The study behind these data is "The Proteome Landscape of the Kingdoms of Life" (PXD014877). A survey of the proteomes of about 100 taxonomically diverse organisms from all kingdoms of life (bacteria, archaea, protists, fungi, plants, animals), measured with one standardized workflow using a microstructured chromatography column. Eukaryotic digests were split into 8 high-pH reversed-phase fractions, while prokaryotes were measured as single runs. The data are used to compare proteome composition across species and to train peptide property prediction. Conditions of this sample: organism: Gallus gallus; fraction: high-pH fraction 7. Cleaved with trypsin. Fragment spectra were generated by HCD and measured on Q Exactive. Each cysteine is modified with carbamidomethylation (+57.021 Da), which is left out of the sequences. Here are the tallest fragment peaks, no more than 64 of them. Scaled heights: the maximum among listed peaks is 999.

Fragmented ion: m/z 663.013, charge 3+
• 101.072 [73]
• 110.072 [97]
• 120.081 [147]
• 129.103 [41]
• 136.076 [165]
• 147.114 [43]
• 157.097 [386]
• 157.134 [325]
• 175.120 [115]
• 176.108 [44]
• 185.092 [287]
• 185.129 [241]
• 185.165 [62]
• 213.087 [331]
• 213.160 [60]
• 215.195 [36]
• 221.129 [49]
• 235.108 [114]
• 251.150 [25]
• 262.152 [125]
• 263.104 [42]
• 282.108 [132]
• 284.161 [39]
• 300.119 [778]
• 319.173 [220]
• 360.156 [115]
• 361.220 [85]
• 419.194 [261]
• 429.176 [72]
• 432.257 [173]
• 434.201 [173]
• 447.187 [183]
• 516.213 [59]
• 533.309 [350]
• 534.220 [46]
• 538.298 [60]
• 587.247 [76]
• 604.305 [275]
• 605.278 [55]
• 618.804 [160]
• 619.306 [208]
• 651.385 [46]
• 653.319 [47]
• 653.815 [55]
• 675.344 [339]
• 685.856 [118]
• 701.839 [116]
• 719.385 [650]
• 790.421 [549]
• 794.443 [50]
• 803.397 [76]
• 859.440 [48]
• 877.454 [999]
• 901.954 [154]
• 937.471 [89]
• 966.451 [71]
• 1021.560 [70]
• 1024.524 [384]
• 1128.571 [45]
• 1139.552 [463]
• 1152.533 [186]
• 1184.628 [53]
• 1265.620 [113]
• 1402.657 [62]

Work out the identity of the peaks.
y1 at 175.12; y3 at 319.17; y4 at 434.20; y6 at 604.31; y7 at 675.34; y8 at 803.40; y9 at 966.45; y11 at 1152.53; y12 at 1265.62; y13 at 1402.66; y13 2+ at 701.84; y17 2+ at 901.95; y18 2+ at 937.47; b2 at 185.13; b10 at 1021.56; b11 at 1184.63; b14-NH3 2+ at 719.39; a2 at 157.13; Imm-Q at 101.07; Imm-H at 110.07; Imm-Y at 136.08

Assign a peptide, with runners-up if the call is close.
LASTLVHLGEYQAAVDSGR [99%]
Likely interfering peptide: SPDFSAWTAVSR (2+), giving b2 at 185.09; y2 at 262.15; b3 at 300.12; y3 at 361.22; y4 at 432.26; b4 at 447.19; b5 at 534.22; y7 at 790.42; y8 at 877.45; y9 at 1024.52; y10 at 1139.55